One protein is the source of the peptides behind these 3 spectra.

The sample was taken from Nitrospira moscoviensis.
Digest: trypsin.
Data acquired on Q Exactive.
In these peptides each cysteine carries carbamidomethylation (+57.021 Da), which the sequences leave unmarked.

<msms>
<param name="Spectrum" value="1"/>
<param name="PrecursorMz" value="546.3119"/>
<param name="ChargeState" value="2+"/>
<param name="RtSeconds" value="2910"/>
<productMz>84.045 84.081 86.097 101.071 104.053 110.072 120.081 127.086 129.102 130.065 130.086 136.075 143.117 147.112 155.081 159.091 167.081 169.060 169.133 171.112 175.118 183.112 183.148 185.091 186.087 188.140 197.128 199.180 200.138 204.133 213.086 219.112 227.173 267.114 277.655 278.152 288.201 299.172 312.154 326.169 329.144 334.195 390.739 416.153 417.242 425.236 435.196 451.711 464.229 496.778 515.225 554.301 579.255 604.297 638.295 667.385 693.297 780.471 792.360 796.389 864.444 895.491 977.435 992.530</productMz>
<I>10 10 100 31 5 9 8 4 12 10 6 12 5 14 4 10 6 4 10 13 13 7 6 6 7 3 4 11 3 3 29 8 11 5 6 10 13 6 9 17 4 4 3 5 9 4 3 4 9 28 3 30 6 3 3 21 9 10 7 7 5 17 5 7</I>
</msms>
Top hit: VPDIIHELR (confident)
Marked peaks: 84.05 (Imm-E-H2O), 86.10 (Imm-L/I), 110.07 (Imm-H), 169.13 (a2), 175.12 (y1), 185.09 (int. PD-CO), 197.13 (b2), 199.18 (int. II-CO), 213.09 (int. PD), 227.17 (int. II), 277.66 (y4^2), 288.20 (y2), 312.15 (b3), 326.17 (int. PDI), 334.20 (y5^2), 390.74 (y6^2), 417.24 (y3), 425.24 (b4), 496.78 (y8^2), 554.30 (y4), 667.39 (y5), 780.47 (y6), 895.49 (y7), 992.53 (y8)
Probably co-isolated: LGQVNDWMK, 2+, precursor 545.77. Ions: 147.11 (y1), 171.11 (b2), 278.15 (y2), 299.17 (b3), 464.23 (y3), 579.26 (y4), 693.30 (y5)

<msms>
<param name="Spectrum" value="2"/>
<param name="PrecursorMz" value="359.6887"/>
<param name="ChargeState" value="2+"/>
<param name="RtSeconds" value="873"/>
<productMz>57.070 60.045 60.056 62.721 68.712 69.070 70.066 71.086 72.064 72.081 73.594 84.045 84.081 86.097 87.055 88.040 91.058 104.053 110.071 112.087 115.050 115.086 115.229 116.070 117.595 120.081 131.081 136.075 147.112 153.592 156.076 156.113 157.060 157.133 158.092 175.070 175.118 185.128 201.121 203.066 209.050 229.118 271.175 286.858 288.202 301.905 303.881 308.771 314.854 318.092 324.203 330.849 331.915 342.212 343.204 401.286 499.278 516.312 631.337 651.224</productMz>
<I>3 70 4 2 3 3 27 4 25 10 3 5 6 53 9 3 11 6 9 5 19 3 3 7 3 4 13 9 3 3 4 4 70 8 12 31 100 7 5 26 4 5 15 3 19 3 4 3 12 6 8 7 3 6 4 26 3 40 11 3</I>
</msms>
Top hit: SDLNAAK (probable)
Marked peaks: 60.05 (a1), 84.08 (Imm-K-NH3), 86.10 (Imm-L/I), 87.06 (Imm-N), 88.04 (Imm-D), 147.11 (y1), 175.07 (a2), 201.12 (y2-NH3), 203.07 (b2), 271.18 (y3-H2O), 499.28 (y5-NH3), 516.31 (y5), 631.34 (y6)

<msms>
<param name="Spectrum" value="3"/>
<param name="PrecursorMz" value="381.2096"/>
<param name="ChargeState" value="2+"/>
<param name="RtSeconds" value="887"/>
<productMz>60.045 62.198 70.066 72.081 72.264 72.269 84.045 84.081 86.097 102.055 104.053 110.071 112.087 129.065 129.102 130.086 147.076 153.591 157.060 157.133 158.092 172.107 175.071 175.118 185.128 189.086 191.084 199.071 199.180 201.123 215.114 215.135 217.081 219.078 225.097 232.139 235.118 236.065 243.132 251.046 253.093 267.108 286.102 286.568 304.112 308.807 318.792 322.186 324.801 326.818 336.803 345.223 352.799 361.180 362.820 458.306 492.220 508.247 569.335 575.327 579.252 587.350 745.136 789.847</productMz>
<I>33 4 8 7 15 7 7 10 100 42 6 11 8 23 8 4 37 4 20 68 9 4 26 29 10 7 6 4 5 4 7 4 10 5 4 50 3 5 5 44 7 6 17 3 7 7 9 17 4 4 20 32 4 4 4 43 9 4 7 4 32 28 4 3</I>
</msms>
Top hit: SSELIGR (confident)
Marked peaks: 60.05 (a1), 84.05 (Imm-E-H2O), 86.10 (Imm-L/I), 102.06 (Imm-E), 112.09 (Imm-R-NH3), 147.08 (a2), 157.06 (b2-H2O), 158.09 (y1-NH3), 175.07 (b2), 175.12 (y1), 189.09 (int. SE-CO), 199.07 (int. SE-H2O), 215.11 (y2-NH3), 217.08 (int. SE), 232.14 (y2), 243.13 (int. EL), 286.10 (b3-H2O), 304.11 (b3), 345.22 (y3), 458.31 (y4), 569.34 (y5-H2O), 587.35 (y5)

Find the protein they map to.
UDP-glucose/GDP-mannose dehydrogenase family protein (NITMOv2_3370, A0A0K2GGL3).

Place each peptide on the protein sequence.
SDLNAAK (57-63), SSELIGR (101-107), VPDIIHELR (335-343).

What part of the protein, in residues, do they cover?
Of 431 residues, they cover 23 (5%).